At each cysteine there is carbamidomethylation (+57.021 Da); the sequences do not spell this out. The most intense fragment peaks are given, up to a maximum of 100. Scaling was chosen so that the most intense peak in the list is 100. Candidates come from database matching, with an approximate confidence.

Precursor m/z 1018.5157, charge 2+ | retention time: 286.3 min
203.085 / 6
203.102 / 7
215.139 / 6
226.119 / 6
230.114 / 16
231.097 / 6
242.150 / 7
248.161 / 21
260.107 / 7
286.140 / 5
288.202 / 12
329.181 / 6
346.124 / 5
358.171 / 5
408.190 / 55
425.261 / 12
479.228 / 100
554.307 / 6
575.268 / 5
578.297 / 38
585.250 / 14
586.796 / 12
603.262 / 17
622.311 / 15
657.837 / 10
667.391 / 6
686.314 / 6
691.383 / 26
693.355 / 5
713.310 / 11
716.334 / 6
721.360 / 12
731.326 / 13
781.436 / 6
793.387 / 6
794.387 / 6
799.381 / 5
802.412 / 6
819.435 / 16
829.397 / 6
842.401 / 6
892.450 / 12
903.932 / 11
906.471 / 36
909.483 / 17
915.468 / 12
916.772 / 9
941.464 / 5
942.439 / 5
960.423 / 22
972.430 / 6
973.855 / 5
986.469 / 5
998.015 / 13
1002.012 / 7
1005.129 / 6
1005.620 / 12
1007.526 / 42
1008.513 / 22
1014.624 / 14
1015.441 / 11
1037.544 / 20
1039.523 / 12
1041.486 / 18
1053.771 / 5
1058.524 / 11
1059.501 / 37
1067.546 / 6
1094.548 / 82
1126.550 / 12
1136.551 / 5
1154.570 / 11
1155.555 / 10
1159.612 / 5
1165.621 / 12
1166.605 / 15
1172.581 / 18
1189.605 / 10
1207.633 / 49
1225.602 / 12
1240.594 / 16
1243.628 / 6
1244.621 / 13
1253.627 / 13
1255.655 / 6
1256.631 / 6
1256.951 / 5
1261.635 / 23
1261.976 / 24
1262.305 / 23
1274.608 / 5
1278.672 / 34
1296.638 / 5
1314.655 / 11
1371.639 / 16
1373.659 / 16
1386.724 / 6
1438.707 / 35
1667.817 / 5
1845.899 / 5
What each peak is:
- 479.228: y4
- 1094.548: y10
- 408.190: y3
- 1207.633: y11
- 1007.526: y9
- 578.297: y5
- 906.471: y8
- 1438.707: y13
- 1278.672: y12
- 691.383: y6
- 1261.635: y12-NH3
- 248.161: y2
- 230.114: internal TQ
- 819.435: y7
- 1189.605: y11-H2O
- 242.150: internal QL
- 329.181: internal SQL
- 802.412: y7-NH3
- 829.397: b8
- 1667.817: y15
Sequence: [Acetyl]-IAAATQCALSTSQLVACTK
Conf.: 99%
Formula: C84H146N24O30S2 | Bond coverage: 13 of 18 | Protein: Talin-1 (TLN1, Q9Y490) | Location: 703-721 | Measured neutral mass: 2035.017 Da | Order not shown by the fragments: I1-A4, T5-Q6, T18-K19

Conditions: The analysed material came from Homo sapiens. Recorded for this sample: material: cell lysate tryptic digest; method: 1D RP UHPLC-MS/MS, 360 min gradient. Ions fragmented via HCD.